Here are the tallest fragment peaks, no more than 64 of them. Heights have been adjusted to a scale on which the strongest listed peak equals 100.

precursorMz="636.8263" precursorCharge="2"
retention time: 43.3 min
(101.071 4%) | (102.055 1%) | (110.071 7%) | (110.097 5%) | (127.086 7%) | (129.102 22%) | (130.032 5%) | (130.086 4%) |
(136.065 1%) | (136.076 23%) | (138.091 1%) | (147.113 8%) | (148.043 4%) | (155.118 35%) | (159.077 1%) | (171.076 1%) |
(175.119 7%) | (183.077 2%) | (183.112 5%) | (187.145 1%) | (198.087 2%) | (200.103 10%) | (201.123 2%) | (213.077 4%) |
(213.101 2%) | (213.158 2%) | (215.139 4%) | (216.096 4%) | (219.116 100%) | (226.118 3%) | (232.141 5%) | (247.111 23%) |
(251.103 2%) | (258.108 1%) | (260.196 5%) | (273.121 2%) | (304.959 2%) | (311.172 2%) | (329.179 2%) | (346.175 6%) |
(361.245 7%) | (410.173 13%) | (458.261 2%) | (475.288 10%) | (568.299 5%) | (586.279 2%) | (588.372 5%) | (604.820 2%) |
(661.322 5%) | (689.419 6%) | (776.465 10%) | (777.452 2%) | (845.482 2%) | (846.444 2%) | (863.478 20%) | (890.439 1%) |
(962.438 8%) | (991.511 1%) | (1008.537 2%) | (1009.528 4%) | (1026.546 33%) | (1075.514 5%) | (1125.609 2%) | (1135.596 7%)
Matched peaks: 147.113 is y_1 +K, 260.196 is y_2 +L, 361.245 is y_3 +T, 475.288 is y_4 +N, 588.372 is y_5 +L, 689.419 is y_6 +T, 863.478 is y_8 +SS, 1026.546 is y_9 +Y, 1125.609 is y_10 +V, 247.111 is b_2 +M(ox)V, 410.173 is b_3 +Y, 129.102 is y_1-18, 130.086 is y_1-17, 458.261 is y_4-17, 1008.537 is y_9-18, 1009.528 is y_9-17, 183.112 is b_2-64, 346.175 is b_3-64, 219.116 is a_2, 187.145 is TL-28 internal, 198.087 is NT-18 internal, 215.139 is TL internal, 216.096 is NT internal, 251.103 is YS internal, 311.172 is TLN-18 internal, 329.179 is TLN internal, 136.076 is immonium Y
Assignment: M(ox)VYSSTLNTLK (99%)
Theoretical neutral mass: 1271.6431 Da
Intensity explained: 65%
Cleavages seen: 9 of 10
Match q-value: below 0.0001
Precursor neutral mass: 1271.638 Da

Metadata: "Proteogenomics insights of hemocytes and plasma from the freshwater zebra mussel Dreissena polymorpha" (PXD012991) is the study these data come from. The sample was obtained from Dreissena polymorpha. Proteins were cut into peptides with trypsin. Instrument used: Q Exactive.